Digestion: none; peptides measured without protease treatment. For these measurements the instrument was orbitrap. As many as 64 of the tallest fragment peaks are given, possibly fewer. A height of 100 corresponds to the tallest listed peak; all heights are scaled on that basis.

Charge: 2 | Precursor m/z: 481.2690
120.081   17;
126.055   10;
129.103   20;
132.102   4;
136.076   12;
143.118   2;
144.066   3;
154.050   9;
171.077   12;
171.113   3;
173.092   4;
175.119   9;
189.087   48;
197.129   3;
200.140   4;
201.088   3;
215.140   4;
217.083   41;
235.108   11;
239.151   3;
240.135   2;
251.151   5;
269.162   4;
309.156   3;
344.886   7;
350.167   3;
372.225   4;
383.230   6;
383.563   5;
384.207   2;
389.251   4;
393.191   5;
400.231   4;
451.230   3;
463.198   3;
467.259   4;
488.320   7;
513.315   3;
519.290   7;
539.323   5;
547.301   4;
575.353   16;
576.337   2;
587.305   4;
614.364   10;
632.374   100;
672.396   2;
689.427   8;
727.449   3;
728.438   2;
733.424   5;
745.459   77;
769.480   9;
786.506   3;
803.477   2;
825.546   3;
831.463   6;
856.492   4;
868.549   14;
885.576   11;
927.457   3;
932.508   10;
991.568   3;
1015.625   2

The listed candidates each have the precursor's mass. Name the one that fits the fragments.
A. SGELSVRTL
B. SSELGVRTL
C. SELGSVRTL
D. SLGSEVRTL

SELGSVRTL (C).

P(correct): 0.99
Fragment annotation:
y1 132.102
internal LG-CO 143.118
internal LG 171.113
a2 189.087
y2-H2O 215.140
b2 217.083
y3-NH3 372.225
y3 389.251
internal GSVR 400.231
y4 488.320
y5 575.353
y6-H2O 614.364
y6 632.374
y7-H2O 727.449
y7-NH3 728.438
y7 745.459
y8-H2O 856.492